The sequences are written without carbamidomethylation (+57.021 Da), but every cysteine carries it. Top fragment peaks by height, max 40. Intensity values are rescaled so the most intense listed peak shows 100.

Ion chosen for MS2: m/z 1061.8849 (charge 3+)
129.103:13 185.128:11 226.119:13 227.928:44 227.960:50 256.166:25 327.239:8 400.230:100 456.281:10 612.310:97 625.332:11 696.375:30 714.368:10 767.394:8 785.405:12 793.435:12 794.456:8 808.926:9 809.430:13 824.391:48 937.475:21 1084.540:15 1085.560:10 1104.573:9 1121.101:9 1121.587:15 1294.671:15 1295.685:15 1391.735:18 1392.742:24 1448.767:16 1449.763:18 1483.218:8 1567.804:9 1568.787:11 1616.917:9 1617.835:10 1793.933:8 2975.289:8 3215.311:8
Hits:
1. LAAVEETAASPSKSPQPAGPPLFLPDPDPQR (90%)
Theoretical neutral mass: 3182.6248 Da | Protein match: Protein PAXX isoform X1 (CUNH9orf142, A0AAX6QY35) | Species: Heterocephalus glaber | Neutral mass: 3182.633 Da | Stretches of unproven order: L1-A2, V4-T7, A9-Q16, P17-A18, P21-L22, P25-D26, P27-D28, P29-R31
Matched peaks: 400.230 is y3 +PQR | 612.310 is y5 +PD | 824.391 is y7 +PD | 937.475 is y8 +L | 1084.540 is y9 +F | 1294.671 is y11 +PL | 1391.735 is y12 +P | 696.375 is y12++ | 1448.767 is y13 +G | 808.926 is y15++ +PA | 185.128 is b2 +LA | 256.166 is b3 +A | 714.368 is b7 | 785.405 is b8 +A | 1567.804 is b16 | 767.394 is b8-H2O | 226.119 is internal PQ | 625.332 is internal PSKSPQ | 809.430 is y15++ iso1 | 1295.685 is y11 iso1 | 1392.742 is y12 iso1 | 1449.763 is y13 iso1

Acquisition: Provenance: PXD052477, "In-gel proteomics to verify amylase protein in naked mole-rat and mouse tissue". Species in the dataset: Mus musculus and Heterocephalus glaber. Experimental condition: extract: in-gel tryptic digest. Digestion of the proteins employed trypsin. Fragmentation was carried out by HCD, with Orbitrap Exploris 480 as the instrument.